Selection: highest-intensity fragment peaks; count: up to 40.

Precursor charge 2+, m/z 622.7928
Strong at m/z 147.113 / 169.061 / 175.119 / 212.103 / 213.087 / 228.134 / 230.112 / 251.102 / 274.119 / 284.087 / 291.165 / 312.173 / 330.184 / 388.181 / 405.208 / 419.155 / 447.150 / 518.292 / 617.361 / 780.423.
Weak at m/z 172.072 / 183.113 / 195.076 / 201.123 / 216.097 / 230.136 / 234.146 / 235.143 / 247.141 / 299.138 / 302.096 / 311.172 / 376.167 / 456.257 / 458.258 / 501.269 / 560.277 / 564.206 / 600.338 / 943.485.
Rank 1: EGDYYVLNGSK
Match confidence: confident
Could also be: nothing close
Calculated monoisotopic mass: 1243.5721 Da
Mass error: -0.8 ppm
Bonds covered: 8 of 10
Protein's organism: Homo sapiens
Precursor neutral mass: 1243.571 Da
Ions assigned: 147.113 [y1], 234.146 [y2], 291.165 [y3], 405.208 [y4], 518.292 [y5], 617.361 [y6], 780.423 [y7], 943.485 [y8], 302.096 [b3], 388.181 [y4-NH3], 501.269 [y5-NH3], 600.338 [y6-NH3], 169.061 [b2-H2O], 284.087 [b3-H2O], 447.150 [b4-H2O], 172.072 [internal NG], 228.134 [internal LN]

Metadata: Species of origin: Homo sapiens. Experimental condition: material: cells; extract: streptavidin pull-down of biotinylated proteins. Protein cleavage by trypsin. Run on Q Exactive HF. Fragments with a clear isotope pattern were recalculated as singly charged ions.